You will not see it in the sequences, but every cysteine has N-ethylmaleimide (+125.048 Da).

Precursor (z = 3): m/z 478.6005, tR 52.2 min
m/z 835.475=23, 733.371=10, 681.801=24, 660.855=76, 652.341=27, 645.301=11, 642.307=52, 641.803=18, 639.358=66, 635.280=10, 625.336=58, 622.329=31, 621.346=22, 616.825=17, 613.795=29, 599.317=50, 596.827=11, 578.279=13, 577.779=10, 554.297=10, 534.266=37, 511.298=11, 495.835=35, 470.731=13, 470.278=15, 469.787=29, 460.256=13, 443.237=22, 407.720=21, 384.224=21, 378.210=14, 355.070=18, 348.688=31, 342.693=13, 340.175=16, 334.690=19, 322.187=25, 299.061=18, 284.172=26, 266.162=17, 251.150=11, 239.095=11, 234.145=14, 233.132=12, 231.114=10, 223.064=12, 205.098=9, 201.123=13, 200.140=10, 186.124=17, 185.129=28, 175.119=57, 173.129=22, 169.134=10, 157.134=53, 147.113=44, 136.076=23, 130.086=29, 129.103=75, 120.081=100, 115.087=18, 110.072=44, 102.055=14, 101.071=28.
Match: LAGKDNPVQNLHK (confidence 99%)
Formula: C62H104N20O19 | Precursor mass error: +0.7 ppm | Backbone bonds with an ion: 9 of 12 | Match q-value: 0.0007 | Protein: non-specific serine/threonine protein kinase (Nak, Q9U485) | Order not fixed by the main ion series: K4-N6, N10-L11
Annotation:
y(12) 2+	660.855
y(1)-H2O	129.103
y(5)	639.358
y(11) 2+	625.336
a(2)	157.134
b(6)	599.317
y(1)	147.113
Imm-H	110.072
b(7) 2+	348.688
y(5)-NH3	622.329
y(1)-NH3	130.086
b(2)	185.129
Imm-Q	101.071
y(12)-NH3 2+	652.341
y(2)	284.172
y(7)	835.475
y(2)-H2O	266.162
y(11)-NH3 2+	616.825
b(7)-NH3 2+	340.175
y(4)	511.298
y(10) 2+	596.827

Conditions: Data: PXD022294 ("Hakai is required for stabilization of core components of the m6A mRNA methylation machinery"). The biological source of the sample is Drosophila melanogaster. Sample details: strain: S2R+; material: cells; genotype: control knockdown (lacZ dsRNA). The proteins were cleaved with trypsin. Acquisition: HCD on Q Exactive Plus.